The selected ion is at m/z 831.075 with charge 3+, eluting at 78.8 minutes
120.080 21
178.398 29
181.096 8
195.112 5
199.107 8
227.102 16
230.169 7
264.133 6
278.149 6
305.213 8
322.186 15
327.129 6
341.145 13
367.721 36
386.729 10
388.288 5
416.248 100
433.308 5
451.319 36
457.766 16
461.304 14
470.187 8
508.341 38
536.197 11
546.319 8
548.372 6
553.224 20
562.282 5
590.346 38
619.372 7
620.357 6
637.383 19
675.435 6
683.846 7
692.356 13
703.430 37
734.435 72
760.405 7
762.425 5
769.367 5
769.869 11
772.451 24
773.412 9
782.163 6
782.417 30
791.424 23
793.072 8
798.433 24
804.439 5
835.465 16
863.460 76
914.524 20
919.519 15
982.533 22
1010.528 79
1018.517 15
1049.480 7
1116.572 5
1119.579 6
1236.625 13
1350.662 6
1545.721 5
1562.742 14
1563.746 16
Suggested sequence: (tmtpro)-GVELC(cam)FPENET(ph)PPEGK(tmtpro) (99%)
Modifications: a TMTpro tag on the N-terminus, carbamidomethylation on C5, phosphorylation on T11 and a TMTpro tag on K16
Formula: C94[13C]14H170N21[15N]4O37PS
Cleavages seen: 12 of 15
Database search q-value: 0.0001
Fragment assignments: 451.319 -> y(1), 508.341 -> y(2), 637.383 -> y(3), 734.435 -> y(4), 367.721 -> y(4) 2+, 416.248 -> y(5) 2+, 461.304 -> b(2), 590.346 -> b(3), 703.430 -> b(4), 863.460 -> b(5), 1010.528 -> b(6), 1236.625 -> b(8), 1350.662 -> b(9), 619.372 -> y(3)-H2O, 620.357 -> y(3)-NH3, 914.524 -> y(6)-H3PO4, 457.766 -> y(6)-H3PO4 2+, 692.356 -> y(10)-H3PO4 2+, 1562.742 -> b(11)-H3PO4, 433.308 -> a(2), 675.435 -> a(4), 835.465 -> a(5), 982.533 -> a(6), 195.112 -> internal PP, 199.107 -> internal PE-CO, 227.102 -> internal PE, 341.145 -> internal PEN, 470.187 -> internal PENE, 120.080 -> imm F, 305.213 -> intact tag, 1563.746 -> b(11)-H3PO4 M+1

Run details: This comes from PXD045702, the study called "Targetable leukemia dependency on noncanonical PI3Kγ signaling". Sample source (organism): Homo sapiens. Cleavage enzyme: trypsin. Instrument: Orbitrap Fusion Lumos (fragmentation by HCD).